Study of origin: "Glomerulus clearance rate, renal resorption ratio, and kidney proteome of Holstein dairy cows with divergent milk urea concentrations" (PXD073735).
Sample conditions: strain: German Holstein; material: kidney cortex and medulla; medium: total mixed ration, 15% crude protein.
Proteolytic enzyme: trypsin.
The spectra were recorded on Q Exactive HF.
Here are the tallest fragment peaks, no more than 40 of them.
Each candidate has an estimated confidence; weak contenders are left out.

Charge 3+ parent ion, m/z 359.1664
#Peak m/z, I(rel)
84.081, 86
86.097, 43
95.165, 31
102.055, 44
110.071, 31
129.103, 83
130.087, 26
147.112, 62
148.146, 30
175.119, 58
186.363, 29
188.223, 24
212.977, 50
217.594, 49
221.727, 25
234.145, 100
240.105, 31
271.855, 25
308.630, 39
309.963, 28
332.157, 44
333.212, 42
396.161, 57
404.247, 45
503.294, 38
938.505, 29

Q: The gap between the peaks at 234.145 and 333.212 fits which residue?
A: gap=99.067; residue=valine (V); residue mass=99.068

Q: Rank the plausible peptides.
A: HGSNM[+15.9949]EAVSK (0.99)

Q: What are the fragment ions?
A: imm. K-NH3 (84.081), imm. E (102.055), imm. H (110.071), y1-H2O (129.103), y1-NH3 (130.087), y1 (147.112), y2 (234.145), y6-NH3++ (332.157), y3 (333.212), b4 (396.161), y4 (404.247)

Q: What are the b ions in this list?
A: b4.

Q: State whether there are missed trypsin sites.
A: None.

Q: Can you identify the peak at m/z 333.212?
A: m/z 333.212 is due to y3, that is, the last 3 residues (VSK), charge 1+.

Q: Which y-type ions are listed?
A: y1, y2, y3 and y4.